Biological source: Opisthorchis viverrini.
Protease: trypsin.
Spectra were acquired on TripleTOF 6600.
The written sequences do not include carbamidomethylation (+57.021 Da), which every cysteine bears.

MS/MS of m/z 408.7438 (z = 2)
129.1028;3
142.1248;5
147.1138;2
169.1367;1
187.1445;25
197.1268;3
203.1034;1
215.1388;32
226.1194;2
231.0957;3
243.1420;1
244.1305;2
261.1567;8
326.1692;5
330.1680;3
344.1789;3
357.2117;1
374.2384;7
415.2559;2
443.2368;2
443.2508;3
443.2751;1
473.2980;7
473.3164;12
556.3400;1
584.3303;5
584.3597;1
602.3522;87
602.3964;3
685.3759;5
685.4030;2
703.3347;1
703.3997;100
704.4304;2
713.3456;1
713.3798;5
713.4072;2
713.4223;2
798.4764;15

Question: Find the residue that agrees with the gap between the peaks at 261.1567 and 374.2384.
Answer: gap=113.0817; residue=leucine or isoleucine (L/I); residue mass=113.0841

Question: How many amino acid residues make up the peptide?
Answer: It contains 7 residues.

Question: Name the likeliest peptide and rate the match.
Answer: ITEVINK [99%]

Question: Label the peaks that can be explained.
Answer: y6 (703.40), y5 (602.35), b2 (215.14), a2 (187.14), y4 (473.32), y2 (261.16), y3 (374.24), y5-18 (584.33), b3-18 (326.17), y6-18 (685.38), internal TEV (330.17), y1-18 (129.10), b2-18 (197.13), internal TE (231.10), b3 (344.18), b4 (443.25), a4 (415.26), y1 (147.11), y2-17 (244.13), internal TE-28 (203.10), b5 (556.34), y3-17 (357.21)

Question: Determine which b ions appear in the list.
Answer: b2, b3, b4 and b5.

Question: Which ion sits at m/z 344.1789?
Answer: m/z 344.1789 is b3: the first 3 residues (ITE), charge 1+.

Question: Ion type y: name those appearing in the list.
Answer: y1, y2, y3, y4, y5 and y6.

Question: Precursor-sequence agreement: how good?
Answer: The expected m/z is 408.7449, making the error -2.7 ppm.